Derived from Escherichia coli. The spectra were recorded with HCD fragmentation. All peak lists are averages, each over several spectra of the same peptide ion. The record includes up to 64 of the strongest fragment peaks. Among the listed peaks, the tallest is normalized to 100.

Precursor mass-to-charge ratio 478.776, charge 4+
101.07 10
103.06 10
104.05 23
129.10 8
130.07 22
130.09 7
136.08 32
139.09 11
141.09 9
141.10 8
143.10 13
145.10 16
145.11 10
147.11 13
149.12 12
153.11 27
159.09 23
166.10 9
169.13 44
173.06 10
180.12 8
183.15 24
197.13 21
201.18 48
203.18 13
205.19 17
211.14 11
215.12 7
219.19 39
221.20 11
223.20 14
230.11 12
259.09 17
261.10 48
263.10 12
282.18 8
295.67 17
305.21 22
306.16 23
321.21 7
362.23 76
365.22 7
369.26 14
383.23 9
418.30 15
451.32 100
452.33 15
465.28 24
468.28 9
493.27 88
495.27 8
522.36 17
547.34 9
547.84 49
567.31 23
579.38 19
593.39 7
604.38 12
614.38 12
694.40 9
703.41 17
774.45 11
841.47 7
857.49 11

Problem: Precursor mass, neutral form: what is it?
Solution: Neutral mass: 1911.075 Da; formula: (m/z − 1.00728) × 4.

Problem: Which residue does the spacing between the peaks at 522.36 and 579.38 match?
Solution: The gap amounts to 57.02; the matching residue is glycine (G) at residue mass 57.02.

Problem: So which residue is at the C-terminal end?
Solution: K (lysine).

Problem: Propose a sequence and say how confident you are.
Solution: [iTRAQ8plex]-GMPIATPVFDGAK[iTRAQ8plex]
ID confidence: 99%

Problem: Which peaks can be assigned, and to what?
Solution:
451.32  y1
522.36  y2
579.38  y3
694.40  y4
841.47  y5
362.23  b1
493.27  b2
703.41  b4
774.45  b5
857.49  b6-18
465.28  a2
282.18  internal-PIA
383.23  internal-PIAT
104.05  imm. M
305.21  tag ion
452.33  y1 isotope

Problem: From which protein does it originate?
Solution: DNA-directed RNA polymerase subunit beta (rpoB, P0A8V2), residues 1179 to 1191.